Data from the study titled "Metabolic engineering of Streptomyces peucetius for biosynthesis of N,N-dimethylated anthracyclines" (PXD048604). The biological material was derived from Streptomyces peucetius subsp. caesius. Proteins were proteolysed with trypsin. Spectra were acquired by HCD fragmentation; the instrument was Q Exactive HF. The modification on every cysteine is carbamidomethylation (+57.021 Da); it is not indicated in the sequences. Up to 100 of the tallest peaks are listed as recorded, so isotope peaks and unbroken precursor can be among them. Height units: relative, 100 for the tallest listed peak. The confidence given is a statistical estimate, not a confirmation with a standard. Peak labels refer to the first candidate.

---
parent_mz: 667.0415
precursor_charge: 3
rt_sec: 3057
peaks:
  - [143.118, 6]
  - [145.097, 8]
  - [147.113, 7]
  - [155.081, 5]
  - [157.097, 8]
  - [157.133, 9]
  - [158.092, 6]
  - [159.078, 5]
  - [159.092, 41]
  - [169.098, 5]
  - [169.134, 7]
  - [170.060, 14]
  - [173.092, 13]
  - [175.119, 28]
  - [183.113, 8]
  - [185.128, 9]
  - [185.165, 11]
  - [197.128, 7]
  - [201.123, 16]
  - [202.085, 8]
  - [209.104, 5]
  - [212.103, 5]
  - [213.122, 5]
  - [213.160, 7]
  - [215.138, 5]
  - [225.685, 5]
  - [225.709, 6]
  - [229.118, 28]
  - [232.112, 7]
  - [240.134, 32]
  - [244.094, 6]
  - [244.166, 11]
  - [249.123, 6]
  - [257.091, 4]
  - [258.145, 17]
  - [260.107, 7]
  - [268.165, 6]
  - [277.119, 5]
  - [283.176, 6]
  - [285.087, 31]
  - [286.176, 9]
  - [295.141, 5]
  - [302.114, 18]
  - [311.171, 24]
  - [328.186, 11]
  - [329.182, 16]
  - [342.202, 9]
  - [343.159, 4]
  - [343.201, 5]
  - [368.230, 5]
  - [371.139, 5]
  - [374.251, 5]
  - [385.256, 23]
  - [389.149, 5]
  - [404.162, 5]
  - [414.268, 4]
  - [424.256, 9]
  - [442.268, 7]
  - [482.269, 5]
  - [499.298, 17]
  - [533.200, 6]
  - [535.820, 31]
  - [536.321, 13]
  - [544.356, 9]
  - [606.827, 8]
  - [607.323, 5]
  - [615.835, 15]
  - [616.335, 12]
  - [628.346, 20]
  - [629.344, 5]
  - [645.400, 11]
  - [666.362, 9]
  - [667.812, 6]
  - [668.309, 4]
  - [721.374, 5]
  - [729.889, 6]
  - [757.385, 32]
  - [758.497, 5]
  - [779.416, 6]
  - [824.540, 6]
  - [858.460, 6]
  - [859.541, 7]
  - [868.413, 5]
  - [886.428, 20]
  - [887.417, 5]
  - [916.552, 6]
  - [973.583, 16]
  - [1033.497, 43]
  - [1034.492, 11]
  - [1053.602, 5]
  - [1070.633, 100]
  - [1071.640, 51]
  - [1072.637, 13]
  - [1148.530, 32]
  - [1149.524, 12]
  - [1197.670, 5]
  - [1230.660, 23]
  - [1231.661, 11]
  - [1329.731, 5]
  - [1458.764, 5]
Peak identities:
175.119,y1
374.251,y3
544.356,y5
645.400,y6
758.497,y7
859.541,y8
916.552,y9
973.583,y10
1070.633,y11
535.820,y11 2+
1230.660,y12
615.835,y12 2+
1329.731,y13
1458.764,y14
729.889,y14 2+
779.416,y15 2+
157.097,b2
258.145,b3
329.182,b4
442.268,b5
158.092,y1-NH3
1053.602,y11-NH3
606.827,y12-H2O 2+
721.374,y14-NH3 2+
240.134,b3-H2O
311.171,b4-H2O
424.256,b5-H2O
414.268,a5
212.103,internal-PGG
268.165,internal-TAL-H2O
286.176,internal-TAL
328.186,internal-VEV
342.202,internal-LVE
371.139,internal-EVC-H2O
389.149,internal-EVC
536.321,y11 2+ 13C
616.335,y12 2+ 13C
1071.640,y11 13C
1072.637,y11 13C2
1231.661,y12 13C
Call: GVTALVEVCPGGTLTGLAKR
Chance of being right: 99%
Calculated monoisotopic mass: 1998.0932 Da
Precursor error: +4.7 ppm
Share of listed intensity explained: 47%
Backbone bonds with an ion: 16 of 19
Neutral mass: 1998.103 Da
Order not fixed by the main ion series: G1-V2, G16-L17, A18-K19